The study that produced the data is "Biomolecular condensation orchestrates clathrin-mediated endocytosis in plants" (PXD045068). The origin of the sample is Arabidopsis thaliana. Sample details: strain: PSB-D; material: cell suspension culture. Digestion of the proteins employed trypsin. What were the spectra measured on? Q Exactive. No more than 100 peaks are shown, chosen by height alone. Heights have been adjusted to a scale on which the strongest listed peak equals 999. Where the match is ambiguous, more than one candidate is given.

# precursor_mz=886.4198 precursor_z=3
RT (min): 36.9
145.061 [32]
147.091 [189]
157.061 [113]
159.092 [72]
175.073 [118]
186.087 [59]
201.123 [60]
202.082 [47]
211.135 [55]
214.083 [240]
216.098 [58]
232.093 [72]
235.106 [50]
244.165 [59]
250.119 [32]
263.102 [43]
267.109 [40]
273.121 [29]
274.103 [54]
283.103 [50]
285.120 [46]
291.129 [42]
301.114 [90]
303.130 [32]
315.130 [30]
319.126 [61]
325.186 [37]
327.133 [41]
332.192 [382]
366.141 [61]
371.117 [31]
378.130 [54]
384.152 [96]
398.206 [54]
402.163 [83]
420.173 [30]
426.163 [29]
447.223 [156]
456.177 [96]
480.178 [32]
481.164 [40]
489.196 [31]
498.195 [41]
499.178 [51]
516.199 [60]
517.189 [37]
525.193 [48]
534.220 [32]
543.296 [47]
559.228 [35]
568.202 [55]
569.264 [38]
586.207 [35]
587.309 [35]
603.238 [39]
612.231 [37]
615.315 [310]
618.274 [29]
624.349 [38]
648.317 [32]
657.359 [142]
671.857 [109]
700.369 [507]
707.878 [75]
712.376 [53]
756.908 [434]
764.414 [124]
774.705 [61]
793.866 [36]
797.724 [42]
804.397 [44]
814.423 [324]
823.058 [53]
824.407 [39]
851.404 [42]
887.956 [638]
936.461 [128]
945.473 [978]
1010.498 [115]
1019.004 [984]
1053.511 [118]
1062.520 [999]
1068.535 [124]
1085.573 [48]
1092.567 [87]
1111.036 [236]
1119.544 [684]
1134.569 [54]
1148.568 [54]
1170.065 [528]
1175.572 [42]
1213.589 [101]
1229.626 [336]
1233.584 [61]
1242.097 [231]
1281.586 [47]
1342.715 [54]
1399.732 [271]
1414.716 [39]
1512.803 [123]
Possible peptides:
* SSGSTNSFDFDLGLGSSQGRPLN[Deamidated]GQK (99%)
Modified residues: deamidation on N23 | Formula: C111H173N33O43 | Monoisotopic mass: 2656.2365 Da | Share of listed intensity explained: 76% | Bonds covered: 16 of 25 | Measured neutral mass: 2656.238 Da | Residues whose order the peaks leave open: D9-F10, G15-S16, S17-R20, P21-L22, G24-K26
Peak assignments: 145.061 int. SG | 157.061 b2-H2O+ | 175.073 b2+ | 186.087 int. QG | 202.082 int. NS | 214.083 b3-H2O+ | 216.098 int. TN | 232.093 b3+ | 235.106 int. SF | 263.102 int. FD | 273.121 int. SQG | 285.120 int. STN-H2O | 291.129 a4+ | 301.114 b4-H2O+ | 303.130 int. STN | 319.126 b4+ | 332.192 y3+ | 378.130 int. DFD | 402.163 b5-H2O+ | 420.173 b5+ | 447.223 y4+ | 516.199 b6-H2O+ | 517.189 b6-NH3+ | 534.220 b6+ | 543.296 y10++ | 603.238 b7-H2O+ | 615.315 y12++ | 657.359 y6+ | 671.857 y13++ | 700.369 y14++ | 756.908 y15++ | 814.423 y16++ | 936.461 y18-H2O++ | 945.473 y18++ | 1010.498 y19-NH3++ | 1019.004 y19++ | 1053.511 y20-H2O++ | 1062.520 y20++ | 1068.535 y10-NH3+ | 1085.573 y10+ | 1111.036 y21-NH3++ | 1119.544 y21++ | 1170.065 y22++ | 1213.589 y23++ | 1229.626 y12+ | 1233.584 y24-NH3++ | 1242.097 y24++ | 1342.715 y13+ | 1399.732 y14+ | 1512.803 y15+